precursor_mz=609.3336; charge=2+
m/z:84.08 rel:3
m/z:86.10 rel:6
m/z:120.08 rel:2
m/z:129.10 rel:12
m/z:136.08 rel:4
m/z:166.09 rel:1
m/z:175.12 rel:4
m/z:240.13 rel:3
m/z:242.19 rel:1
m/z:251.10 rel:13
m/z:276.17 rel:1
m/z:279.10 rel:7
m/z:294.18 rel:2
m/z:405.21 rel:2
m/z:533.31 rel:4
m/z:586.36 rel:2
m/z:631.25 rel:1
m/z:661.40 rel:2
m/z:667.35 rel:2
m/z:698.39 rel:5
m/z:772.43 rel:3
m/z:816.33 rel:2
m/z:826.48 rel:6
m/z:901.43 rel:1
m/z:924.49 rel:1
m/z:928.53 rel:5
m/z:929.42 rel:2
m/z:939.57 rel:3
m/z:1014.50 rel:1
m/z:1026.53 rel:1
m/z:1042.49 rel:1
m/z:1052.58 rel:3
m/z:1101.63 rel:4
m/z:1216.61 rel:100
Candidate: DYLKFKEKF, almost certain
Monoisotopic mass: 1216.6492 Da
Error: +2.8 ppm
Explained intensity: 31%
Backbone bonds with an ion: 6 of 8
From protein: Cytochrome c oxidase assembly factor 6 homolog (COA6, Q5JTJ3)
Protein's organism: Homo sapiens
Stretches of unproven order: D1-Y2, K6-E7
Peak assignments:
m/z:84.08 rel:3 label:K-NH3 immonium
m/z:86.10 rel:6 label:L/I immonium
m/z:120.08 rel:2 label:F immonium
m/z:129.10 rel:12 label:?
m/z:136.08 rel:4 label:Y immonium
m/z:166.09 rel:1 label:y1
m/z:175.12 rel:4 label:?
m/z:240.13 rel:3 label:?
m/z:242.19 rel:1 label:?
m/z:251.10 rel:13 label:a2
m/z:276.17 rel:1 label:y2-H2O
m/z:279.10 rel:7 label:b2
m/z:294.18 rel:2 label:y2
m/z:405.21 rel:2 label:y3-H2O
m/z:533.31 rel:4 label:y4-H2O
m/z:586.36 rel:2 label:?
m/z:631.25 rel:1 label:?
m/z:661.40 rel:2 label:?
m/z:667.35 rel:2 label:b5
m/z:698.39 rel:5 label:y5
m/z:772.43 rel:3 label:?
m/z:816.33 rel:2 label:?
m/z:826.48 rel:6 label:y6
m/z:901.43 rel:1 label:?
m/z:924.49 rel:1 label:b7
m/z:928.53 rel:5 label:?
m/z:929.42 rel:2 label:?
m/z:939.57 rel:3 label:y7
m/z:1014.50 rel:1 label:?
m/z:1026.53 rel:1 label:?
m/z:1042.49 rel:1 label:?
m/z:1052.58 rel:3 label:b8
m/z:1101.63 rel:4 label:?
m/z:1216.61 rel:100 label:?

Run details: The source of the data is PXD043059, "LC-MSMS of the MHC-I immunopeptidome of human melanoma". Source species: Homo sapiens. Sample details: extract: MHC class I immunoprecipitated peptides. The peptides went into the measurement without being digested by a protease. Note that the instrument was orbitrap.